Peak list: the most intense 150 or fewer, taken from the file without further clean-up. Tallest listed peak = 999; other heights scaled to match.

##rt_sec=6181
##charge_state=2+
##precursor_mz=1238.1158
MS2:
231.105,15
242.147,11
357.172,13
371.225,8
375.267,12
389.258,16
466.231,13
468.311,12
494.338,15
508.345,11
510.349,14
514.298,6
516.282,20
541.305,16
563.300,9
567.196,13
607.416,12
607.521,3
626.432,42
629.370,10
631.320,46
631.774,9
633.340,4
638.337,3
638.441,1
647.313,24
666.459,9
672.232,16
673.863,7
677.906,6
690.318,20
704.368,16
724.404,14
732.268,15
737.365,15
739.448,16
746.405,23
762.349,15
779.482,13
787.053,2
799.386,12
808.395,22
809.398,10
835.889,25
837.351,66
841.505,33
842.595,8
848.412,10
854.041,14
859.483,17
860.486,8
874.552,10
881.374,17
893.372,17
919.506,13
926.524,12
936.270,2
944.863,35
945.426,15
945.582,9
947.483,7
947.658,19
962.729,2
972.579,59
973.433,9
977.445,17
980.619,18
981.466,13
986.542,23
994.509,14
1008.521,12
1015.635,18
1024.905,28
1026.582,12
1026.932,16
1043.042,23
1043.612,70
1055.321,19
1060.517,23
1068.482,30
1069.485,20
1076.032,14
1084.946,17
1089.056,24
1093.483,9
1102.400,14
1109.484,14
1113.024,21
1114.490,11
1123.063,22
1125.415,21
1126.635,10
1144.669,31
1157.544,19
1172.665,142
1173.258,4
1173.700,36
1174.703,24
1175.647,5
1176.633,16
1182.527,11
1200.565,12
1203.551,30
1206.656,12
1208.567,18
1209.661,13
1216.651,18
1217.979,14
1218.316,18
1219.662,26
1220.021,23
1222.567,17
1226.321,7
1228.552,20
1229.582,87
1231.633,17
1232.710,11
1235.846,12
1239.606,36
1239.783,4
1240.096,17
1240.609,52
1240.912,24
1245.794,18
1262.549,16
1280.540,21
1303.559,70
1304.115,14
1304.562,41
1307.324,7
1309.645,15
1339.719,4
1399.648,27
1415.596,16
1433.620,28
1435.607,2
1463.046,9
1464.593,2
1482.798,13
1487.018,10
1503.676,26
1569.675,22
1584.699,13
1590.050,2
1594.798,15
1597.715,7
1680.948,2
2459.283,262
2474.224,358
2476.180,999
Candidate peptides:
* ILLSVVSM(+15.99)LAEPNDESGANVDASK (strong, 90%)
Modifications: oxidation on M8 | Chemical formula: C104H175N27O40S | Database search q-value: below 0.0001 | Source protein: Ubiquitin-conjugating enzyme E2 G2 (UBE2G2, P60604) | Residues whose order the peaks leave open: S4-M8, P12-D14, S16-G17, A18-K24
Labelled peaks:
508.345 → b5-18
607.416 → b6-18
704.368 → y7
848.412 → y9
859.483 → b8
860.486 → b8+i
972.579 → b9
977.445 → y10
1043.612 → b10
1068.482 → y21^2
1172.665 → b11
1229.582 → precursor-17^2
1303.559 → y13
1304.562 → y13+i
1415.596 → y14-17
1503.676 → y15

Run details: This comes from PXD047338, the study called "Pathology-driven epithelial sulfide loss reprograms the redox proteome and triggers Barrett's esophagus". The specimen is from Homo sapiens. The sample: material: esophageal biopsy. Peptides were generated by digestion with trypsin. Analysis was carried out on timsTOF Pro 2.